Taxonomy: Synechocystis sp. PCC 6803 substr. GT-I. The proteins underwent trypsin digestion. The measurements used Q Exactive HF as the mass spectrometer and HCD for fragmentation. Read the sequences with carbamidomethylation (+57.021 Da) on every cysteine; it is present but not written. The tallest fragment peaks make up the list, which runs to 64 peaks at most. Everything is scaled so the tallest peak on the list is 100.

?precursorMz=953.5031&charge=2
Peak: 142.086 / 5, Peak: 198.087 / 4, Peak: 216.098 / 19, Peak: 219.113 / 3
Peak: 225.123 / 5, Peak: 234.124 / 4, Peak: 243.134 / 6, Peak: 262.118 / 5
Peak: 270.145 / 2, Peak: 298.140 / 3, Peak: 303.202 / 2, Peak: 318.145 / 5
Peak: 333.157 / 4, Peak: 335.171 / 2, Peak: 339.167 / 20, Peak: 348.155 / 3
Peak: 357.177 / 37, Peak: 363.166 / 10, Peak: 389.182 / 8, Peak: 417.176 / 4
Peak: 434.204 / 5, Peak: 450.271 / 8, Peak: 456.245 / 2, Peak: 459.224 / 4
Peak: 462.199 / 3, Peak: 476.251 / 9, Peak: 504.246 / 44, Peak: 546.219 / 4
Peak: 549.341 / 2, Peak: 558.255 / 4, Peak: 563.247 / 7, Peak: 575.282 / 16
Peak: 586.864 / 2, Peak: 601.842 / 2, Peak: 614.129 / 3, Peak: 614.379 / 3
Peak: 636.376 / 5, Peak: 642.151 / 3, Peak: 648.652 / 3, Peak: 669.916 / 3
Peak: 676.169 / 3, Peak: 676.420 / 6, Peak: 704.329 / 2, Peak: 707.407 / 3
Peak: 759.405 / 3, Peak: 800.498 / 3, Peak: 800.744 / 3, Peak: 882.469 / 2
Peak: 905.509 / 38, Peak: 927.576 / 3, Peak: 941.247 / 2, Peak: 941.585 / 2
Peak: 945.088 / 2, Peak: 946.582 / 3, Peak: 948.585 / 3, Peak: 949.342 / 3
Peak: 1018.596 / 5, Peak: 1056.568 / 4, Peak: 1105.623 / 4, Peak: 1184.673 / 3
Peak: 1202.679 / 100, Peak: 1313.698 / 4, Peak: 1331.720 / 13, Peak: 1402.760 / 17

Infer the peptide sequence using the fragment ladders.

Precursor m/z 953.5031 at 2+ works out to 1904.992 Da neutral mass.

Reading the y ions from the C-terminus, with water plus a proton (19.018) as the start:
y ion 303.202: +284.184 = possibly K + R
y ion 450.271: +147.069 = F
y ion 549.341: +99.070 = V
y ion 636.376: +87.035 = S
y ion 707.407: +71.031 = A
y ion 905.509: +198.102 = possibly P + T
y ion 1018.596: +113.087 = L/I
y ion 1105.623: +87.027 = S
y ion 1202.679: +97.056 = P
y ion 1331.720: +129.041 = E
y ion 1402.760: +71.040 = A
Difference between MH+ and the last y ion: 503.24 = a gap (residues unknown)

b series | from N-terminus | start H+ (1.007):
b1 142.086: +141.079 = V with the terminal +42.01
b2 243.134: +101.048 = T
b3 357.177: +114.043 = N
b4 504.246: +147.069 = F
b5 575.282: +71.036 = A
b6 704.329: +129.047 = E

Reading, N- to C-terminus: [+42.0106]-VTNFAEPSL[gap 198.102]ASVF[gap 284.184] (unresolved stretches are given as masses). Any L could be I.

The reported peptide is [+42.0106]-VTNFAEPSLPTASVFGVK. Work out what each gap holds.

198.102 Da is PT, whose residues add up to 198.100.
284.184 Da is GVK, whose residues add up to 284.185.
Its calculated mass is 1904.988 Da, and the precursor gives 1904.992.

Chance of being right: 0.99
Explained peaks: 142.09 = b1+; 198.09 = TN-H2O internal; 216.10 = TN internal; 219.11 = FA internal; 225.12 = b2-H2O+; 234.12 = NF-CO internal; 243.13 = b2+; 262.12 = NF internal; 270.15 = PTA internal; 298.14 = AEP internal; 303.20 = y3+; 333.16 = NFA internal; 339.17 = b3-H2O+; 348.16 = FAE internal; 357.18 = b3+; 363.17 = TNF internal; 434.20 = TNFA internal; 450.27 = y4+; 456.25 = PTASV internal; 462.20 = NFAE internal; 476.25 = a4+; 504.25 = b4+; 549.34 = y5+; 558.26 = b5-NH3+; 575.28 = b5+; 601.84 = y12++; 636.38 = y6+; 704.33 = b6+; 707.41 = y7+; 905.51 = y9+; 1018.60 = y10+; 1105.62 = y11+; 1184.67 = y12-H2O+; 1202.68 = y12+; 1331.72 = y13+; 1402.76 = y14+